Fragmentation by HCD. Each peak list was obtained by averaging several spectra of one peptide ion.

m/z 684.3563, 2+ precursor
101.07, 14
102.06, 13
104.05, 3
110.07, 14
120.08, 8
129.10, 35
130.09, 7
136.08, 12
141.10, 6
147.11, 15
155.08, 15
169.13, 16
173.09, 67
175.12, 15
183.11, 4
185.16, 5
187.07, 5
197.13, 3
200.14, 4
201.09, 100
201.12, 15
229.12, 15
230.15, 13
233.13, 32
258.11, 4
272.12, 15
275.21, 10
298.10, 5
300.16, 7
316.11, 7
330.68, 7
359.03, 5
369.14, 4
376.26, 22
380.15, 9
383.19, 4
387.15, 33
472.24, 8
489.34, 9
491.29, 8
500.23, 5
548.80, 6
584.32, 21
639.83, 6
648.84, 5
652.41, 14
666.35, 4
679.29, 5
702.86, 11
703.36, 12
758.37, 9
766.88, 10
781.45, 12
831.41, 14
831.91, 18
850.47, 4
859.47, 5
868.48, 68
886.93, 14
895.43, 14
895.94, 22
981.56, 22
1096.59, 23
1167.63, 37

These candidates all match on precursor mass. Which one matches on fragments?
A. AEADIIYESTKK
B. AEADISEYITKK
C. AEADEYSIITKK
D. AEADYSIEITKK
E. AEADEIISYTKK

Candidate B, AEADISEYITKK.

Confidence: almost certain
Ion assignments: 147.11 -> y1, 275.21 -> y2, 376.26 -> y3, 489.34 -> y4, 652.41 -> y5, 781.45 -> y6, 868.48 -> y7, 981.56 -> y8, 491.29 -> y8(2+), 1096.59 -> y9, 548.80 -> y9(2+), 1167.63 -> y10, 584.32 -> y10(2+), 648.84 -> y11(2+), 201.09 -> b2, 272.12 -> b3, 387.15 -> b4, 500.23 -> b5, 129.10 -> y1-H2O, 130.09 -> y1-NH3, 850.47 -> y7-H2O, 639.83 -> y11-H2O(2+), 369.14 -> b4-H2O, 173.09 -> a2, 472.24 -> a5, 183.11 -> int(IS-H2O), 187.07 -> int(AD), 201.12 -> int(IS), 229.12 -> int(DI), 230.15 -> int(TK), 298.10 -> int(EAD-H2O), 300.16 -> int(ADI), 316.11 -> int(EAD), 380.15 -> int(SEY), 102.06 -> immonium E, 136.08 -> immonium Y